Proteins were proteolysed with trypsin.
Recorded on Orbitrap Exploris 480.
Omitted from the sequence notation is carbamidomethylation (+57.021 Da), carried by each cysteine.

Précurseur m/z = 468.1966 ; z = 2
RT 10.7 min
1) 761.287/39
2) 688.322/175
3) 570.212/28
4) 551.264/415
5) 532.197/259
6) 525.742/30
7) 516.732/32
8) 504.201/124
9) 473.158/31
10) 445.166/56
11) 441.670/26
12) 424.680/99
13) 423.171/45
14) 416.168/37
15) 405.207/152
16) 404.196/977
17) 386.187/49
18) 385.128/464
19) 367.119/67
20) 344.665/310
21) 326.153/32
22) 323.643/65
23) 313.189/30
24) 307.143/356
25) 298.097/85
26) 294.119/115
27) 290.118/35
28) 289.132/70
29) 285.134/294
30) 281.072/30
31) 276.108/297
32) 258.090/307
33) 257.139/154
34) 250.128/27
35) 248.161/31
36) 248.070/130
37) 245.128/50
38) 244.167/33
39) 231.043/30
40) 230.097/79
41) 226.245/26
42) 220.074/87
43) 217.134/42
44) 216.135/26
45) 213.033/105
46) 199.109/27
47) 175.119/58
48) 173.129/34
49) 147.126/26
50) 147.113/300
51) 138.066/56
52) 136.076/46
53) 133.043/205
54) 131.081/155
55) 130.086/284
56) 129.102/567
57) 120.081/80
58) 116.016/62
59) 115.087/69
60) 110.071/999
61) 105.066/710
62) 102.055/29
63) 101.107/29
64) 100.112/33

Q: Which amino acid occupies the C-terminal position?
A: Residue: lysine (K).

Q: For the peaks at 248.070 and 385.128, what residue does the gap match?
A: Observed difference: 137.058. Matching residue: histidine (H). Residue mass: 137.059.

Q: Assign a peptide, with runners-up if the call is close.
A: SCHFPCK
Certainty: 99%

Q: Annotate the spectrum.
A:
101.107: imm(K)
110.071: imm(H)
120.081: imm(F)
129.102: y1-H2O
130.086: y1-NH3
133.043: imm(C(cam))
147.113: y1
217.134: internal-FP-CO
220.074: a2
230.097: internal-PC-CO
245.128: internal-FP
248.070: b2
257.139: internal-HF-CO
258.090: internal-PC
285.134: internal-HF
289.132: y2-H2O
290.118: y2-NH3
298.097: internal-CH
307.143: y2
344.665: y5++
367.119: b3-H2O
385.128: b3
386.187: y3-H2O
404.196: y3
416.168: y6-NH3++
424.680: y6++
445.166: internal-CHF
504.201: a4
532.197: b4
551.264: y4
688.322: y5

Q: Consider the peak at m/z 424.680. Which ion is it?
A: Ion y6++ is the peak at m/z 424.680: the last 6 residues (CHFPCK), charge 2+.

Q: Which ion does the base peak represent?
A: What appears at m/z 110.071 is imm(H), namely the immonium ion of histidine.

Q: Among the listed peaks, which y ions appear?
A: y1, y2, y3, y4, y5 and y6.

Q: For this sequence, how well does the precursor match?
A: The calculated m/z is 468.1967, so the error is -0.3 ppm.